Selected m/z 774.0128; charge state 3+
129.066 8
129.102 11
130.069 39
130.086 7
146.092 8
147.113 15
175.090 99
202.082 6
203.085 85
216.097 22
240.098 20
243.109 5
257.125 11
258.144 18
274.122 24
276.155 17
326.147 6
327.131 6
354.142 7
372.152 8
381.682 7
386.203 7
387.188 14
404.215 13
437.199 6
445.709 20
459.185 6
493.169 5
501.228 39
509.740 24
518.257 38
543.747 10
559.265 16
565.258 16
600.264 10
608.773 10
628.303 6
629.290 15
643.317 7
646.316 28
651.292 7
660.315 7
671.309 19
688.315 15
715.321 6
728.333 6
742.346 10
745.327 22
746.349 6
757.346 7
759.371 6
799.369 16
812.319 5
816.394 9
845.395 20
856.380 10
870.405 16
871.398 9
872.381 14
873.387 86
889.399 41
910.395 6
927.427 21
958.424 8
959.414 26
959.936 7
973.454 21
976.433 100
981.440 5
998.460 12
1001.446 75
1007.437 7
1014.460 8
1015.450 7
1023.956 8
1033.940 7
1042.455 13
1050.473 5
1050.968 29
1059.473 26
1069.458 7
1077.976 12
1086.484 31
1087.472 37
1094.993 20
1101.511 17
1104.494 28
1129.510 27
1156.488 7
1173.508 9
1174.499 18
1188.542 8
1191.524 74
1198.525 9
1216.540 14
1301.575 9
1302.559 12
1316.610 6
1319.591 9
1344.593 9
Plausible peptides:
#1 MAAEREGQQQSQSNEQNQEK, 99%
Formula: C89H146N32O39S
Calculated mass: 2319.0146 Da
Error: +0.9 ppm
Matched intensity: 82%
Cleavages seen: 17 of 19
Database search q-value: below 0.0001
Protein: Heat shock 70 kDa protein cognate 5 (LOC113505692, A0A7E5WTY1)
Explained peaks: [(129.102, "y1-H2O"), (130.069, "y2-NH3^2+"), (130.086, "y1-NH3"), (147.113, "y1"), (175.090, "a2"), (202.082, "int SN"), (203.085, "b2"), (216.097, "int QS"), (243.109, "int QN"), (257.125, "int QQ"), (258.144, "y2-H2O"), (274.122, "b3"), (276.155, "y2"), (354.142, "int NEQ-H2O"), (372.152, "int NEQ"), (386.203, "y3-H2O"), (387.188, "y3-NH3"), (404.215, "y3"), (437.199, "b8^2+"), (459.185, "int QSNE"), (501.228, "b9^2+"), (518.257, "y4"), (543.747, "y9-H2O^2+"), (559.265, "b5"), (565.258, "b10^2+"), (600.264, "b11-NH3^2+"), (608.773, "b11^2+"), (628.303, "y5-H2O"), (629.290, "y5-NH3"), (646.316, "y5"), (651.292, "y11-H2O^2+"), (660.315, "a6"), (688.315, "b6"), (715.321, "y12-H2O^2+"), (745.327, "b7"), (757.346, "y6-H2O"), (845.395, "a8"), (871.398, "y7-H2O"), (872.381, "y7-NH3"), (873.387, "b8"), (889.399, "y7"), (958.424, "y8-H2O"), (959.414, "y8-NH3"), (973.454, "a9"), (976.433, "y8"), (1001.446, "b9"), (1015.450, "y17-NH3^2+"), (1023.956, "y17^2+"), (1050.473, "y18-H2O^2+"), (1050.968, "y18-NH3^2+"), (1059.473, "y18^2+"), (1086.484, "y9-H2O"), (1087.472, "b19^2+"), (1094.993, "y19^2+"), (1101.511, "a10"), (1104.494, "y9"), (1129.510, "b10"), (1173.508, "y10-H2O"), (1174.499, "y10-NH3"), (1188.542, "a11"), (1191.524, "y10"), (1198.525, "b11-H2O"), (1216.540, "b11"), (1301.575, "y11-H2O"), (1302.559, "y11-NH3"), (1316.610, "a12"), (1319.591, "y11"), (1344.593, "b12")]

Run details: Source species: Trichoplusia ni. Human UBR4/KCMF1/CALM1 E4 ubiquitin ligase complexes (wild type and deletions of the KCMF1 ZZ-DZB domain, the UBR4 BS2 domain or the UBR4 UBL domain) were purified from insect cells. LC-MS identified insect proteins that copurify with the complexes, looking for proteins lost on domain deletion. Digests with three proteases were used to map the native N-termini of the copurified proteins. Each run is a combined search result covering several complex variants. The sample: strain: High Five cells; material: purified recombinant human UBR4/KCMF1/CALM1 complex with copurified insect proteins; extract: HisTrap affinity and size-exclusion purification. Protein digestion was performed with trypsin. Acquired on Orbitrap Exploris 480 with HCD.